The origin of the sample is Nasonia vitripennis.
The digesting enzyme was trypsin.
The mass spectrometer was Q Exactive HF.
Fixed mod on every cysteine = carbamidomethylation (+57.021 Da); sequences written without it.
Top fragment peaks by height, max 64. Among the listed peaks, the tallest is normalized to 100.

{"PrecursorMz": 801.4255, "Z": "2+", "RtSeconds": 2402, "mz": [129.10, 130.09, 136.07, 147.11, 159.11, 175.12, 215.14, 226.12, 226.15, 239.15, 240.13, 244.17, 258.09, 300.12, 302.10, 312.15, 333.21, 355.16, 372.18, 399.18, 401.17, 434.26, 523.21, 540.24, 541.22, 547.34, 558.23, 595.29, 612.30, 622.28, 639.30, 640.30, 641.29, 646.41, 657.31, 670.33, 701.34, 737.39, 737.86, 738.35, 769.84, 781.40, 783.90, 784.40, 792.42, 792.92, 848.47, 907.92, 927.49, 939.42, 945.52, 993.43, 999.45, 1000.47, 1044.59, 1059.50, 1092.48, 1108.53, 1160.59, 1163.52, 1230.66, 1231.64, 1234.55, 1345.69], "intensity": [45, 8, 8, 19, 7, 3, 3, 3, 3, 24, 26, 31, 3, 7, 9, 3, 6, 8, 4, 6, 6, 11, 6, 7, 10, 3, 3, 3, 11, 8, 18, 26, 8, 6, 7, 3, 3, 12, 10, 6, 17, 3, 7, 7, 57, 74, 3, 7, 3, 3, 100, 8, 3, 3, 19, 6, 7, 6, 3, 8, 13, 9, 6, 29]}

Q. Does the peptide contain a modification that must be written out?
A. No, there is none to report.

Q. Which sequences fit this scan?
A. {"QKDGEVPSDVITSVK": "high"}

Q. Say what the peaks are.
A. y9 at 945.52, precursor-NH3^2+ at 792.92, precursor-H2O^2+ at 792.42, y1-H2O at 129.10, y13 at 1345.69, b6-NH3 at 640.30, b2-NH3 at 240.13, b2-H2O at 239.15, y10 at 1044.59, y1 at 147.11, b6-H2O at 639.30, y12 at 1230.66, y14^2+ at 737.39, y4 at 434.26, b5-NH3 at 541.22, internal DGE at 302.10, y1-NH3 at 130.09, b3-NH3 at 355.16, b5-H2O at 540.24, b6 at 657.31, internal DGEV at 401.17, y3 at 333.21, y6 at 646.41, internal VPSD at 399.18, b3 at 372.18, y5 at 547.34, internal IT at 215.14, b9-NH3 at 939.42, y8 at 848.47, b13-NH3^2+ at 670.33, y9-H2O at 927.49

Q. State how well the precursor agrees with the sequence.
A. The deviation from the calculated m/z of 801.4227 is +3.5 ppm.

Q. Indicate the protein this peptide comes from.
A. Eukaryotic translation initiation factor 3 subunit C (A0A7M7QF20), residues 496 to 510.

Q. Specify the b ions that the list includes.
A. b3 and b6.